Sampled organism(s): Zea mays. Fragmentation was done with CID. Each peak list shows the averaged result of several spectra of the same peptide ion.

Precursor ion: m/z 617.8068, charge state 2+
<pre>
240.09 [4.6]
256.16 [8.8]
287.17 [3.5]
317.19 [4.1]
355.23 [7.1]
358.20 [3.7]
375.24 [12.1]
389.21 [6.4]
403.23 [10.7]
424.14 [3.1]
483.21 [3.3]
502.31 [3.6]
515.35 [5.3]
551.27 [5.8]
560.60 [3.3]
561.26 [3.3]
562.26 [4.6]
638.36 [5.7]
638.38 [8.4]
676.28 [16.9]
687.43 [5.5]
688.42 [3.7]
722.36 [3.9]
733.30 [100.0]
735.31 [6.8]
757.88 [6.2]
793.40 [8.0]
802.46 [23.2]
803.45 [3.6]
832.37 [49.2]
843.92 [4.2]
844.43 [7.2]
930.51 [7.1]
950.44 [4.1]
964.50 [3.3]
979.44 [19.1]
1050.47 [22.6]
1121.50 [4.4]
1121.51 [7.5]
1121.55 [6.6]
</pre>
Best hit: LAAFVGDEDAAR
Reliability: almost certain, 99%
Formula: C53H83N15O19 | Share of listed intensity explained: 63%
Fragment ions: 317.19 -> y3 | 561.26 -> y5 | 676.28 -> y6 | 733.30 -> y7 | 832.37 -> y8 | 979.44 -> y9 | 1050.47 -> y10 | 1121.51 -> y11 | 256.16 -> b3 | 403.23 -> b4 | 502.31 -> b5 | 375.24 -> a4 | 389.21 -> int(AAFV)